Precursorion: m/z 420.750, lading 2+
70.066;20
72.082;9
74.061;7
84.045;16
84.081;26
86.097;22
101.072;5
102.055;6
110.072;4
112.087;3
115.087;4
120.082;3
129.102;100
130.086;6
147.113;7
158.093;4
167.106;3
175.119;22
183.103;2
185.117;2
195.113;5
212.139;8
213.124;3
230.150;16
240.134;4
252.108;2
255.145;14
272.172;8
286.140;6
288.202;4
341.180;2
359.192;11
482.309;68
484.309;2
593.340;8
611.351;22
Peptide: TKEPLPR (98%)
Mods: none | Calculated mass: 839.4865 Da | Backbone bonds with an ion: 4 of 6 | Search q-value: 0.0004 | Source protein: Thimet oligopeptidase (LMXM_26_1570, E9AYD6) | Protein positions: 528-534 | Species: Leishmania mexicana | Observed mass: 839.485 Da
Ions assigned: y4 = 482.309 | K-NH3 immonium = 84.081 | y5 = 611.351 | y1 = 175.119 | L/I immonium = 86.097 | P immonium = 70.066 | E-H2O immonium = 84.045 | b2 = 230.150 | y2-NH3 = 255.145 | b3 = 359.192 | y2 = 272.172 | b2-H2O = 212.139 | y5-H2O = 593.340 | a1 = 74.061 | E immonium = 102.055 | y1-NH3 = 158.093 | b2-NH3 = 213.124 | R-NH3 immonium = 112.087 | b3-H2O = 341.180

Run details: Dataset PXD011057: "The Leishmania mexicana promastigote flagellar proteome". Origin (species): Leishmania mexicana MHOM/GT/2001/U1103. The study defines the protein composition of the Leishmania mexicana promastigote flagellum. Promastigotes were deflagellated by calcium shock and mechanical shearing; isolated flagella and deflagellated cell bodies were each split into detergent-soluble and detergent-insoluble fractions, and the four fractions were compared by label-free spectral index quantitation (SINQ) to find proteins enriched in each. Calcium shock and shearing, sucrose gradient centrifugation, 1% octylglucoside soluble/insoluble split; SDS-PAGE lanes cut into eight gel slices, TCEP/iodoacetamide, PNGase F deglycosylation, trypsin digestion, C18 desalting; Ultimate 3000 RSLCnano coupled to Q Exactive Orbitrap. Protease used: trypsin. Acquisition was done on Q Exactive.